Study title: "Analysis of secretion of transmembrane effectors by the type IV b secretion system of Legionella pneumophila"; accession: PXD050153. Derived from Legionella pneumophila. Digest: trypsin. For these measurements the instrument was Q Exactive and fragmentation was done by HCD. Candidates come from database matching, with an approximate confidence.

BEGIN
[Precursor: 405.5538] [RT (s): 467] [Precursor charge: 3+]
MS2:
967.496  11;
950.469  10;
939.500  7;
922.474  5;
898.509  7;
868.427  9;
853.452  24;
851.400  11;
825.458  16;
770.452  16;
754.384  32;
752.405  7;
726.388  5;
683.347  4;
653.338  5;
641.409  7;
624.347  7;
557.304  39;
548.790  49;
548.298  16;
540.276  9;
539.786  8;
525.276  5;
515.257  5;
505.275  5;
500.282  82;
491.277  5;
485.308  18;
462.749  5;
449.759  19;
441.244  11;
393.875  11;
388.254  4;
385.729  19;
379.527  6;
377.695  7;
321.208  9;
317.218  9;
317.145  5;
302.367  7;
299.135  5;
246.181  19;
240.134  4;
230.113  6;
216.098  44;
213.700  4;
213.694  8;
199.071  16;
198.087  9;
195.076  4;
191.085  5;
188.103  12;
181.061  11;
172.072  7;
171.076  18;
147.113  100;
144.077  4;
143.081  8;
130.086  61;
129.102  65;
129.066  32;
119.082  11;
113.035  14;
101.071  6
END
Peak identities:
147.113 → y1
246.181 → y2
317.218 → y3
388.254 → y4
485.308 → y5
641.409 → y6
321.208 → y6^2
770.452 → y7
385.729 → y7^2
898.509 → y8
449.759 → y8^2
500.282 → y9^2
557.304 → y10^2
216.098 → b2
317.145 → b3
129.102 → y1-H2O
130.086 → y1-NH3
441.244 → y8-NH3^2
491.277 → y9-H2O^2
548.298 → y10-H2O^2
548.790 → y10-NH3^2
198.087 → b2-H2O
199.071 → b2-NH3
299.135 → b3-H2O
188.103 → a2
143.081 → internal AA
230.113 → internal TQ
240.134 → internal PAA
515.257 → internal TQER
101.071 → immonium Q
Rank 1: TNTQERPAAVK
Assignment confidence: 99%
Elemental formula: C50H87N17O18
Calculated monoisotopic mass: 1213.6415 Da
Mass error: -1.6 ppm
Bond coverage: 10 of 10
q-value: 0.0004
Order not shown by the fragments: none